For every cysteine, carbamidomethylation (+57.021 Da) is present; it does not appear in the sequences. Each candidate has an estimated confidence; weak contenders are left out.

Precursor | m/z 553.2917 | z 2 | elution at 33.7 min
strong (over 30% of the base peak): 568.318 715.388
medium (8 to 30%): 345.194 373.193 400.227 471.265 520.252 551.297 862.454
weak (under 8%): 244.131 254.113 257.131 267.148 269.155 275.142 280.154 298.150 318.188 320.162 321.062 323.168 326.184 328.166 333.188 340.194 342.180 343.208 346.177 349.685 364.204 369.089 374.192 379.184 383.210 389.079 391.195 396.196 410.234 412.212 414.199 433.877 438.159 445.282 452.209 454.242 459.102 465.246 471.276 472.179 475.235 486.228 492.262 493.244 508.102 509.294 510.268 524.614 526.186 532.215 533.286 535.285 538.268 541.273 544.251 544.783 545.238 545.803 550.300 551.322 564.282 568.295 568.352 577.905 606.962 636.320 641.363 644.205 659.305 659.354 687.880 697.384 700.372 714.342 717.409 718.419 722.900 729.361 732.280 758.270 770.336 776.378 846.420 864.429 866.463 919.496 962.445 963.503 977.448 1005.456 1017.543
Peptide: AATFFPAGPAR
Confidence in the match: 99%
PTMs: none | Calculated monoisotopic mass: 1104.5716 Da | Bond coverage: 7 of 10 | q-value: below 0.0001 | Species: Caulobacter vibrioides | Neutral mass: 1104.569 Da | Order not shown by the fragments: P9-R11
Annotated peaks: y3 at 343.208, y4 at 400.227, y5 at 471.265, y6 at 568.318, y7 at 715.388, y8 at 862.454, y9 at 963.503, b3 at 244.131, b4 at 391.195, b5 at 538.268, y3-NH3 at 326.184, y5-NH3 at 454.242, y6-NH3 at 551.297, y7-NH3 2+ at 349.685, b5-H2O at 520.252, a5 at 510.268, p-NH3 2+ at 544.783, internal ATF at 320.162, internal PAGP at 323.168, internal TFFP at 493.244

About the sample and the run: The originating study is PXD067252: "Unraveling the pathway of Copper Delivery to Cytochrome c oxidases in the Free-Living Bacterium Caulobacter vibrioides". The biological material was derived from Caulobacter vibrioides NA1000. Experimental condition: strain: NA1000; material: whole cells. Peptides were produced with trypsin as the protease. Spectra were acquired on timsTOF Pro.